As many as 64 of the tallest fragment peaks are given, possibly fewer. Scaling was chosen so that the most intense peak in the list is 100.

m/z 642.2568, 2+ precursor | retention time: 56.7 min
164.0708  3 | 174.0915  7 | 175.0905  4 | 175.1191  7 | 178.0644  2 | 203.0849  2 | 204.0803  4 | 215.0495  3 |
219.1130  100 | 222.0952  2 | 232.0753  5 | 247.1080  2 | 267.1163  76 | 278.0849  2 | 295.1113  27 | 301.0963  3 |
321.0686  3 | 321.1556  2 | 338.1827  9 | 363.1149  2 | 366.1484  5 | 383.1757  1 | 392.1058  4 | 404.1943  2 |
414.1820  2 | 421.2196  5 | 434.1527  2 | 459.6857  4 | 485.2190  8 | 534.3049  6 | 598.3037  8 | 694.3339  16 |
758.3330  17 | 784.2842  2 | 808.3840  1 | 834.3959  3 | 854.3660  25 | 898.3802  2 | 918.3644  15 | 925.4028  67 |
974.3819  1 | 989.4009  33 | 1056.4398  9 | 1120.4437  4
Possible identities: {"YMAC(cam)C(cam)LM(ox)YR": "85%"}
Molecular formula: C53H82N14O15S4; Error: +1.8 ppm; Intensity explained: 73%; Backbone bonds with an ion: 8 of 8; Stretches of unproven order: none
Peak annotations: internal MA-CO (175.09), y1 (175.12), internal MA (203.08), internal AC(cam)-CO (204.08), internal AC(cam) (232.08), a2 (267.12), b2 (295.11), internal C(cam)C(cam) (321.07), y2-NH3 (321.16), y2 (338.18), internal MAC(cam) (363.11), b3 (366.15), internal AC(cam)C(cam) (392.11), y3-CH4SO (421.22), internal C(cam)C(cam)L (434.15), y6 2+ (459.69), y3 (485.22), y4-CH4SO (534.30), y4 (598.30), y5-CH4SO (694.33), y5 (758.33), y6-CH4SO (854.37), y6 (918.36), y7-CH4SO (925.40), y7 (989.40), y8-CH4SO (1056.44), y8 (1120.44)

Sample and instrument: Cleaved with trypsin. Acquisition was done on Q Exactive.